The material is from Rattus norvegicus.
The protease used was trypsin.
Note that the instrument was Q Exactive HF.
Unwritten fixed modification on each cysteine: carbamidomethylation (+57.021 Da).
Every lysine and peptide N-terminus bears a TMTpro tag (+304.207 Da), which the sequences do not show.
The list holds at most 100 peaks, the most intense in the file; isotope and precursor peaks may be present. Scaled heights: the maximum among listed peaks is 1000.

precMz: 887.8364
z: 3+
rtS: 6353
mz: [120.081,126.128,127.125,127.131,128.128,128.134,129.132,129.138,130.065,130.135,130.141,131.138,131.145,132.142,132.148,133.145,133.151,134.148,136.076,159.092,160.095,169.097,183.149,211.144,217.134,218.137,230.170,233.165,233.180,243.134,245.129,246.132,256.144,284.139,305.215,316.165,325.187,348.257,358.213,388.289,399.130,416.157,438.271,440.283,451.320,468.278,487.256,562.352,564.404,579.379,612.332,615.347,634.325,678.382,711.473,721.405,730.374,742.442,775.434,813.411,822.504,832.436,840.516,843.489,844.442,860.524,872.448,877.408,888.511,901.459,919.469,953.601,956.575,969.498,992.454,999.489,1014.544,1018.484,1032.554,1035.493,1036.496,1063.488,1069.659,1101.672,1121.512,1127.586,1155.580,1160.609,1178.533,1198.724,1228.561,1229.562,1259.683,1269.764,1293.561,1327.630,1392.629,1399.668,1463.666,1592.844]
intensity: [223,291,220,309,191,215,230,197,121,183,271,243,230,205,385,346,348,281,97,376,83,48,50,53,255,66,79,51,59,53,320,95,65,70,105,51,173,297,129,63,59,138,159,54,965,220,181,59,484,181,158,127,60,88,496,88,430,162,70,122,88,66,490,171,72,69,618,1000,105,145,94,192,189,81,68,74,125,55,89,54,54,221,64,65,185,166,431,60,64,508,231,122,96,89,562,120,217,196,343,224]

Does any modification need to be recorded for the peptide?
No reportable modification.

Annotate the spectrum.
| m/z | ion |
|---|---|
| 451.320 | y1 |
| 579.379 | y2 |
| 742.442 | y3 |
| 843.489 | y4 |
| 956.575 | y5 |
| 1069.659 | y6 |
| 468.278 | b1 |
| 612.332 | b3 |
| 872.448 | b5 |
| 969.498 | b6 |
| 1155.580 | b7 |
| 1592.844 | b11 |
| 562.352 | y2-NH3 |
| 440.283 | a1 |
| 1127.586 | a7 |
| 325.187 | int(PLN) |
| 438.271 | int(PLNL) |
| 721.405 | int(PWPLNL) |
| 136.076 | immonium Y |
| 159.092 | immonium W |
| 305.215 | whole tag |
| 126.128 | tag reporter |
| 127.125 | tag reporter |
| 127.131 | tag reporter |
| 128.128 | tag reporter |
| 128.134 | tag reporter |
| 129.132 | tag reporter |
| 129.138 | tag reporter |
| 130.135 | tag reporter |
| 130.141 | tag reporter |
| 131.138 | tag reporter |
| 131.145 | tag reporter |
| 132.142 | tag reporter |
| 132.148 | tag reporter |
| 133.145 | tag reporter |
| 133.151 | tag reporter |
| 134.148 | tag reporter |
| 160.095 | immonium W M+1 |

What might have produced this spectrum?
{"YGSPYPWPLNLILTYQK": "high"}

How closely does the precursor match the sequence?
The m/z should be 887.8361 in theory, so the error is +0.4 ppm.

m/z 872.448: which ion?
m/z 872.448, ion b5, the first 5 residues (YGSPY), charge 1+.

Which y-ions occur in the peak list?
y1, y2, y3, y4, y5 and y6.

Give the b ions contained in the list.
b1, b3, b5, b6, b7 and b11.